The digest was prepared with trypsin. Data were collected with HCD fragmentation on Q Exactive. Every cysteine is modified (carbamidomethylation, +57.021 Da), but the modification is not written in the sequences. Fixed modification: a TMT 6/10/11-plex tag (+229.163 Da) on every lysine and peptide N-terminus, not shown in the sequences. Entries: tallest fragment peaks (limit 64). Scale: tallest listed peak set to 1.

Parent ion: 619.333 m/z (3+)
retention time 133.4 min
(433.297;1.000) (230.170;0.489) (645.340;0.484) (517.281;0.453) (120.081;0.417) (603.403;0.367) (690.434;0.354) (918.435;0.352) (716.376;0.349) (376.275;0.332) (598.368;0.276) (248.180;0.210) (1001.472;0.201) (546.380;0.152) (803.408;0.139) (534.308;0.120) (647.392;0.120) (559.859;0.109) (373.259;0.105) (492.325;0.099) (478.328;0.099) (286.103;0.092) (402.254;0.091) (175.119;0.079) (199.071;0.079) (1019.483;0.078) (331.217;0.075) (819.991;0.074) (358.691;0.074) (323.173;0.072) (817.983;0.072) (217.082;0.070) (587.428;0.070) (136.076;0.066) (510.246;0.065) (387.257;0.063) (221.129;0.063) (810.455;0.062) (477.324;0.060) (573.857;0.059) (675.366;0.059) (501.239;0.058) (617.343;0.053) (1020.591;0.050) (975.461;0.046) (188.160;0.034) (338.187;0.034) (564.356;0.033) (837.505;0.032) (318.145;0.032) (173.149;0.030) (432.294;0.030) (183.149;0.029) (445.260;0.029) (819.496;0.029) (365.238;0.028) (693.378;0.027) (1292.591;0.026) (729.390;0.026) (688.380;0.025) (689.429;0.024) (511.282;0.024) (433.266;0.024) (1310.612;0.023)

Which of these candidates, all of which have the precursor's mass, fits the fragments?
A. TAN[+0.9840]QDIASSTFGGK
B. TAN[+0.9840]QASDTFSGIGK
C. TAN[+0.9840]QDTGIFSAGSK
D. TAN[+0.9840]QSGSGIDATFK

Result: B, TAN[+0.9840]QASDTFSGIGK. How many b and y ions does each candidate match? 6 for A, 15 for B, 6 for C and 7 for D.

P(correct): 99%
Fragment annotation: 376.275 [y1], 433.297 [y2], 546.380 [y3], 603.403 [y4], 690.434 [y5], 837.505 [y6], 331.217 [b1], 402.254 [b2], 517.281 [b3], 645.340 [b4], 716.376 [b5], 803.408 [b6], 918.435 [b7], 1019.483 [b8], 1310.612 [b11], 819.496 [y6-H2O], 1001.472 [b8-H2O], 1292.591 [b11-H2O], 617.343 [a4], 688.380 [a5], 199.071 [int(DT-H2O)], 217.082 [int(DT)], 120.081 [F immonium], 230.170 [whole tag]